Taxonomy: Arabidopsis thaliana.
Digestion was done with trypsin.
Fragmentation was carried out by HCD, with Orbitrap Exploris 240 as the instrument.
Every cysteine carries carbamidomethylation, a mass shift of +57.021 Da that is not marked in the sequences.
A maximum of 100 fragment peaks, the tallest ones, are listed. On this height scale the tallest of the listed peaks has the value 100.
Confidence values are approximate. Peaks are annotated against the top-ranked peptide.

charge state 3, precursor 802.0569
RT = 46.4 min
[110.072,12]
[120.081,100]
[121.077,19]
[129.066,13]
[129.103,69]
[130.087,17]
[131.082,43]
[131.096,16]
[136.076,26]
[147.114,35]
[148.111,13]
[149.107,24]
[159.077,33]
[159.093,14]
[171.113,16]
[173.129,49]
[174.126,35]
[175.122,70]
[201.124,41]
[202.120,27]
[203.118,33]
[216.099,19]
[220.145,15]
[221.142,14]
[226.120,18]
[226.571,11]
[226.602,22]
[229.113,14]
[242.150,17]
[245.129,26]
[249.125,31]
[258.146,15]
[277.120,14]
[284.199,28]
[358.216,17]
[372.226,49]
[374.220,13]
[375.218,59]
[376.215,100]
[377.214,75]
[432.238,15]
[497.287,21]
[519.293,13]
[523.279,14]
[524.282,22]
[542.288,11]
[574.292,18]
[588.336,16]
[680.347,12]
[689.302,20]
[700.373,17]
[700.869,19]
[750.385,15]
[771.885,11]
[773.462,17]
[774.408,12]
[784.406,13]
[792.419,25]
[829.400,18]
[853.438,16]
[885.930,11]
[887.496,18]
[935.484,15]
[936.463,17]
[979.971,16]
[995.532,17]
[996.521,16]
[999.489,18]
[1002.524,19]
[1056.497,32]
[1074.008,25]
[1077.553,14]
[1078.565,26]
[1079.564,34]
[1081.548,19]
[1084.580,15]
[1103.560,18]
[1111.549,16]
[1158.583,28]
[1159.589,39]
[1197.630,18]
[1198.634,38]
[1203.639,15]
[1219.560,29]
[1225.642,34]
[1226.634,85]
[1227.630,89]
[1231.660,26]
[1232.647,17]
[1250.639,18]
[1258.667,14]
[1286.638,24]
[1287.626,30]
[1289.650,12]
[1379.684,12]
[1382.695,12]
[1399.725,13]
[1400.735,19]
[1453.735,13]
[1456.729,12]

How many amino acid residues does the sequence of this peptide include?
A total of 22 residues.

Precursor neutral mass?
Neutral mass = 3 × (m/z − 1.00728) = 2403.149 Da.

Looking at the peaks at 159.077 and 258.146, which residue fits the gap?
The observed gap, 99.069, agrees with the residue mass of valine (V), 99.068.

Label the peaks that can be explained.
175.122 → y1+ +R
773.462 → y6+
887.496 → y8+ +GG
1002.524 → y9+ +D
1103.560 → y10+ +T
1250.639 → y11+ +F
1379.684 → y12+ +E
771.885 → y13++ +Y
829.400 → y14++ +D
885.930 → y15++ +I
936.463 → y16++ +T
979.971 → y17++ +S
1074.008 → y19++ +ST
159.077 → b2+ +SA
258.146 → b3+ +V
1232.647 → y11-H2O+
131.082 → a2+
120.081 → immonium F
136.076 → immonium Y

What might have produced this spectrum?
#1 SAVSTSTIDYEFTDGGKEVELR: high

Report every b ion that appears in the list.
b2 and b3.

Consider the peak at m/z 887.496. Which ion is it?
That peak, m/z 887.496, is y8+: the last 8 residues (GGKEVELR), charge 1+.